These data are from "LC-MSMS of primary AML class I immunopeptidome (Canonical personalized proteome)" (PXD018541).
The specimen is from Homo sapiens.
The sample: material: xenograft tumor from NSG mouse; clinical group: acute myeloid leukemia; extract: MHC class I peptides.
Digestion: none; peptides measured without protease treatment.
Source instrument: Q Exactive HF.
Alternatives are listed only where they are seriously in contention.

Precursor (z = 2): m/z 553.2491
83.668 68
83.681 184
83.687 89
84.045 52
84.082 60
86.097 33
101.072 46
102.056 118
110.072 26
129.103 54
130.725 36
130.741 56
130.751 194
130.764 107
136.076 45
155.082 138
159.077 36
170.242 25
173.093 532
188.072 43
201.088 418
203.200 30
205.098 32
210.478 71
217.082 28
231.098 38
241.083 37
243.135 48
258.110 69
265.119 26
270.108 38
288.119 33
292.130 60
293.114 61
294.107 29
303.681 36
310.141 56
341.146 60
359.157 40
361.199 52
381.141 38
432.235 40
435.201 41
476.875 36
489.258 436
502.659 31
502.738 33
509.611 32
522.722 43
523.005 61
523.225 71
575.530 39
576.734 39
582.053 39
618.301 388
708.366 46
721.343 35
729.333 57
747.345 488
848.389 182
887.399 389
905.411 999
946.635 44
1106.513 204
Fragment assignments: y1 +W 205.098; y2 +R 361.199; y3 +A 432.235; y4 +G 489.258; y5 +E 618.301; y6 +E 747.345; y7 +T 848.389; y8 +G 905.411; b2 +AE 201.088; b3 +G 258.110; b4 +T 359.157; y6-H2O 729.333; y8-H2O 887.399; b4-H2O 341.146; a2 173.093; int. GT 159.077; int. TE 231.098; int. EGT-H2O 270.108; int. EGT 288.119; imm(E-H2O) 84.045; imm(E) 102.056
Likeliest peptide: AEGTEEGARW
P(correct): 99%
PTMs: none
Molecular formula: C46H68N14O18
Share of listed intensity explained: 64%
Backbone bonds with an ion: 8 of 9
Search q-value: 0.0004
From protein: Protein OS-9 (OS9, Q13438)
Species: Homo sapiens
Precursor neutral mass: 1104.484 Da